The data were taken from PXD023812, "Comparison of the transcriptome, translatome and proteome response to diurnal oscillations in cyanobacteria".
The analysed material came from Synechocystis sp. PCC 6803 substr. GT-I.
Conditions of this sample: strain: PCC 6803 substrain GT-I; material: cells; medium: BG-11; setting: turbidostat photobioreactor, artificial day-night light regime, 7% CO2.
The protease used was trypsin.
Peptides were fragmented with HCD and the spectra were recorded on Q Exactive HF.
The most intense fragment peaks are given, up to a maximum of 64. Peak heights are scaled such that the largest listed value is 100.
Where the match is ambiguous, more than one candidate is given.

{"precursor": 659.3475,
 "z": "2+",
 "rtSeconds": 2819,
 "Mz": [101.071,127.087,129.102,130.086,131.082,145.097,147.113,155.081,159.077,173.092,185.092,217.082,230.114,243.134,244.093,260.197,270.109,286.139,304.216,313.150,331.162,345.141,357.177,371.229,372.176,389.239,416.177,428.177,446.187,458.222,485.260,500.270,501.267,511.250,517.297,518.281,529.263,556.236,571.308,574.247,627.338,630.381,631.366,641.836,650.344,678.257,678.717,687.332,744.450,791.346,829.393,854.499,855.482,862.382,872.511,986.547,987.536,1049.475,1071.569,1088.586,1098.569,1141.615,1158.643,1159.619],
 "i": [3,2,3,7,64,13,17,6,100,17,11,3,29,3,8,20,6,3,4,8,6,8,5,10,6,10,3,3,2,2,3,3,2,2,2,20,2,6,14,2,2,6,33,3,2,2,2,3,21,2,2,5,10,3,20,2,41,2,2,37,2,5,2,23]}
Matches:
#1 SAATDQILEQ(deam)LK 99%
Modified residues: deamidation on Q10
Elemental formula: C56H96N14O22
Monoisotopic mass: 1316.6824 Da
Matched intensity: 90%
Bonds covered: 10 of 11
Protein match: Large ribosomal subunit protein bL12 (rplL, P23349)
Species: Synechocystis sp.
Observed mass: 1316.680 Da
Residues whose order the peaks leave open: S1-A2
Ions assigned:
147.113: y1 +K
260.197: y2 +L
389.239: y3 +Q(deam)
518.281: y4 +E
631.366: y5 +L
744.450: y6 +I
872.511: y7 +Q
987.536: y8 +D
1088.586: y9 +T
1159.619: y10 +A
159.077: b2 +SA
230.114: b3 +A
331.162: b4 +T
446.187: b5 +D
574.247: b6 +Q
687.332: b7 +I
129.102: y1-H2O
130.086: y1-NH3
371.229: y3-H2O
500.270: y4-H2O
854.499: y7-H2O
855.482: y7-NH3
1141.615: y10-H2O
571.308: y10-H2O++
313.150: b4-H2O
428.177: b5-H2O
556.236: b6-H2O
131.082: a2
650.344: prec-H2O++
145.097: internal AT-CO
155.081: internal AT-H2O
173.092: internal AT
217.082: internal TD
243.134: internal LE
244.093: internal DQ
345.141: internal TDQ
357.177: internal DQI
372.176: internal LEQ(deam)
416.177: internal ATDQ
458.222: internal TDQI
485.260: internal ILEQ(deam)
101.071: Imm-Q